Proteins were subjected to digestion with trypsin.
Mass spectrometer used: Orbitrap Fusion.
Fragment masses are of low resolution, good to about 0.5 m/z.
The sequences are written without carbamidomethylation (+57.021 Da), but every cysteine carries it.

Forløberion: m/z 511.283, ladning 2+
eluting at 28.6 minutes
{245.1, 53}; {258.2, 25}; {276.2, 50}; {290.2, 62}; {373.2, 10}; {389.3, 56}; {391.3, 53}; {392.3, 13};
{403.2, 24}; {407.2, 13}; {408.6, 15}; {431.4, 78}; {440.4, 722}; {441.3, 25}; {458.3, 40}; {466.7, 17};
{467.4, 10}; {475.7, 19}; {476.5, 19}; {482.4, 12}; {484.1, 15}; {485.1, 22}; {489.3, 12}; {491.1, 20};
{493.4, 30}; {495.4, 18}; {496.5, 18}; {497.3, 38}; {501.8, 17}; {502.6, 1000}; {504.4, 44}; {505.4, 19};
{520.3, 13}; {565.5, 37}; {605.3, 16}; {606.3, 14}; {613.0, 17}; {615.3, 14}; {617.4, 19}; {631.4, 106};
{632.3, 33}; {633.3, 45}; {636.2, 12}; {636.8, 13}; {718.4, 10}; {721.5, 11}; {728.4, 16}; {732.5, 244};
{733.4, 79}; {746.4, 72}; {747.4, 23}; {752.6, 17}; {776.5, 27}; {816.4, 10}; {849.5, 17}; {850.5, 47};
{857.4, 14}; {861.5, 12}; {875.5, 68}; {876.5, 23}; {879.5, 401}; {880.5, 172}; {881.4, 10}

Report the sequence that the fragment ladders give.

From precursor m/z 511.283 and charge 2+, the neutral mass comes to 1020.551 Da.

Stepping through the y ions from the C-terminus, beginning from water plus a proton (19.018):
y2 276.2: +257.2 = perhaps A + W, or C(+57.02) + P, or E + K/Q, or R + T (order unknown)
y3 389.3: +113.1 = L/I
y5 631.4: +242.1 = perhaps E + L/I, or K/Q + N (order unknown)
y6 732.5: +101.1 = T
y7 879.5: +147.0 = F
Mass difference, last y ion to MH+: 142.1 = perhaps A + A

Beginning at a proton (1.007), read the b ions from the N-terminus:
b? 290.2: +289.2 = perhaps C(+57.02) + E (order unknown)
b? 391.3: +101.1 = T
b? 633.3: +242.0 = perhaps E + L/I, or K/Q + N (order unknown)
b? 746.4: +113.1 = L/I
b? 875.5: +129.1 = E
Final b -> MH+ less water: 128.0 = K/Q

That gives [gap 142.1]FT[gap 242.0]LE(K/Q); these steps do not settle the rest. L stands for leucine or isoleucine, which have the same mass.

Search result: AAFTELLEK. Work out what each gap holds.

The gap of 142.1 is AA, calculated 142.074.
The gap of 242.0 is EL, calculated 242.127.
Total: 1020.549 Da calculated, 1020.551 Da from the precursor.

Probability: 99%
Explained peaks: 502.6 parent-H2O^2; 440.4 y7^2; 879.5 y7; 732.5 y6; 880.5 y7 13C; 631.4 y5; 733.4 y6 13C; 746.4 b7; 875.5 b8; 290.2 b3; 389.3 y3; 391.3 b4; 276.2 y2; 633.3 b6; 632.3 y5 13C; 258.2 y2-H2O; 876.5 b8 13C; 747.4 b7 13C; 392.3 b4 13C